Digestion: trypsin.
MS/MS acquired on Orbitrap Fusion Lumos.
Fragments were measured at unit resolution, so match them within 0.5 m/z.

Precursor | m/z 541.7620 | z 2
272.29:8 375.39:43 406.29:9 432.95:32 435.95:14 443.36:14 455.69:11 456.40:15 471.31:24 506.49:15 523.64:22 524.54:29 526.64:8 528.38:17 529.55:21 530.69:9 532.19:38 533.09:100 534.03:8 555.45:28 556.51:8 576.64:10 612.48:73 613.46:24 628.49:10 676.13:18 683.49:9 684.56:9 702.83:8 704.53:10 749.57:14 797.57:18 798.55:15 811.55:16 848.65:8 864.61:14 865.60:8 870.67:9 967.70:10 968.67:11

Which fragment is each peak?
533.09 is precursor-18^2; 612.48 is y5; 375.39 is y6^2; 432.95 is y7^2; 555.45 is y4; 613.46 is y5 13C; 471.31 is b4; 528.38 is b5; 811.55 is b7; 506.49 is y8^2; 749.57 is y6; 864.61 is y7; 443.36 is a4; 865.60 is y7 13C; 272.29 is y2; 556.51 is y4 13C

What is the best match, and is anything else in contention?
AFDHGPWPR
Posterior probability: 99%

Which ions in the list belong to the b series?
b4, b5 and b7.

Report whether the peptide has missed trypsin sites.
No missed sites.